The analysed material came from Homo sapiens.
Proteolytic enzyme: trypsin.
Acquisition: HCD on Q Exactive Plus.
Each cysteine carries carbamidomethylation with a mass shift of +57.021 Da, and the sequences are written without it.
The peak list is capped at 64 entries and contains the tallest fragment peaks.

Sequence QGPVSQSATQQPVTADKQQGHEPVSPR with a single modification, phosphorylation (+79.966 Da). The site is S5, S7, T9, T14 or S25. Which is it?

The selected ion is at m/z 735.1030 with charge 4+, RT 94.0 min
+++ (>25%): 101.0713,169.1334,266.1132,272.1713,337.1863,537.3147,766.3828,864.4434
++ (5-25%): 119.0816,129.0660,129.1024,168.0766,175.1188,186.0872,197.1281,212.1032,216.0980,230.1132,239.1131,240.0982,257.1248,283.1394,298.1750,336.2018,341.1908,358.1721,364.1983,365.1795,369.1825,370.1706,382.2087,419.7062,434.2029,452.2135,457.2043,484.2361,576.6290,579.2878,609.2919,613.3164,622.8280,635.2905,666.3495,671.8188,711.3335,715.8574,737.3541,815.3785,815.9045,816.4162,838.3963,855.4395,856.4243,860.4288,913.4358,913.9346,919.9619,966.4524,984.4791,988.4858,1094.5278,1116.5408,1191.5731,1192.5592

y5 at 635.2905 and y11²⁺ at 671.8188 can be explained by S25 but not by T14. The ion evidence from y5 at 635.2905, b9 at 856.4243 and y16²⁺ at 913.4358 matches a modified S25 and not a modification on T9. y5 at 635.2905, b9 at 856.4243 and y16²⁺ at 913.4358 can be matched with the modification on S25, but not with it on S7. The position is S25, as in QGPVSQSATQQPVTADKQQGHEPVS[Phospho]PR.

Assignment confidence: firm, 99%
Explained peaks: a1 at 101.0713; b2-H2O at 168.0766; internal PV-CO at 169.1334; y1 at 175.1188; b2 at 186.0872; internal PV at 197.1281; internal TQ-H2O at 212.1032; internal SQ at 216.0980; internal TQ at 230.1132; internal QQ at 257.1248; b3-NH3 at 266.1132; y2 at 272.1713; b3 at 283.1394; internal PVT at 298.1750; y3-H3PO4 at 341.1908; internal TQQ at 358.1721; b4-H2O at 364.1983; b4-NH3 at 365.1795; b4 at 382.2087; b5-NH3 at 452.2135; y5-H3PO4 at 537.3147; b6-H2O at 579.2878; y16³⁺ at 609.2919; y11-H3PO4²⁺ at 622.8280; y5 at 635.2905; y6-H3PO4 at 666.3495; y11²⁺ at 671.8188; y13-H3PO4²⁺ at 715.8574; b8-H2O at 737.3541; y14-H3PO4²⁺ at 766.3828; y14²⁺ at 815.3785; b9-H2O at 838.3963; b9 at 856.4243; y8-H3PO4 at 860.4288; y16-H3PO4²⁺ at 864.4434; y16²⁺ at 913.4358; y16²⁺ M+1 at 913.9346; b10-H2O at 966.4524; b10 at 984.4791; y9-H3PO4 at 988.4858; b11-H2O at 1094.5278; y10-H3PO4 at 1116.5408; b12-H2O at 1191.5731; b12-NH3 at 1192.5592